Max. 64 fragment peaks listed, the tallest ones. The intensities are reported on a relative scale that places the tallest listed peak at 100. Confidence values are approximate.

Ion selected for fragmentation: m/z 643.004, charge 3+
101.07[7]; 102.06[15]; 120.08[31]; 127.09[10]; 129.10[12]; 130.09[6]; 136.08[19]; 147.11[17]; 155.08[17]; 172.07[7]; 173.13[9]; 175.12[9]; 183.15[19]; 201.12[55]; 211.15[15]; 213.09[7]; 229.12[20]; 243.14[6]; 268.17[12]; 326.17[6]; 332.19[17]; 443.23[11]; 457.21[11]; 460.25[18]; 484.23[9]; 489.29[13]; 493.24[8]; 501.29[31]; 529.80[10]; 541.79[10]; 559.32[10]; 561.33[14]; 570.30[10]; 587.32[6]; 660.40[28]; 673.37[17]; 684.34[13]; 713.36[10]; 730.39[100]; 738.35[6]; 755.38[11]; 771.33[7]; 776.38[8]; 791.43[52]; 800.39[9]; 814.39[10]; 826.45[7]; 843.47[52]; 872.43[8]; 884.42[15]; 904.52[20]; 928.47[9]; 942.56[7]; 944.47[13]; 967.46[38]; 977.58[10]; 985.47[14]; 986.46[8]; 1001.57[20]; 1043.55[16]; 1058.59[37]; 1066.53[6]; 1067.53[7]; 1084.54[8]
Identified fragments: y1 +K at 147.11 | y3 +NA at 332.19 | y4 +Q at 460.25 | y5 +V at 559.32 | y6 +N at 673.37 | y7 +G at 730.39 | y8 +L at 843.47 | b2 +LP at 211.15 | b3 +D at 326.17 | b4 +M at 457.21 | b5 +L at 570.30 | b6 +N at 684.34 | b7 +A at 755.38 | b8 +E at 884.42 | b9 +T at 985.47 | b10 +V at 1084.54 | y1-H2O at 129.10 | y1-NH3 at 130.09 | y2-NH3 at 201.12 | y4-NH3 at 443.23 | y7-NH3 at 713.36 | b7-NH3 at 738.35 | b9-H2O at 967.46 | b10-H2O at 1066.53 | a2 at 183.15 | internal GN at 172.07 | internal PD at 213.09 | Q immonium at 101.07 | E immonium at 102.06 | b10-H2O iso1 at 1067.53
Best hit: LPDMLNAETVLGNVQNAK
Conf.: 99%
Modifications: none | Elemental formula: C82H139N23O28S | Calculated mass: 1925.9881 Da | Intensity explained: 52% | Backbone bonds with an ion: 15 of 17 | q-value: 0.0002 | Neutral mass: 1925.990 Da | Order not shown by the fragments: L1-P2, N16-A17

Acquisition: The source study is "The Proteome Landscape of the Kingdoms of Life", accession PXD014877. Recorded for this sample: organism: Gallus gallus; fraction: high-pH fraction 7. For digestion, trypsin was used. The peptide ions were fragmented by HCD; the mass spectrometer was Q Exactive.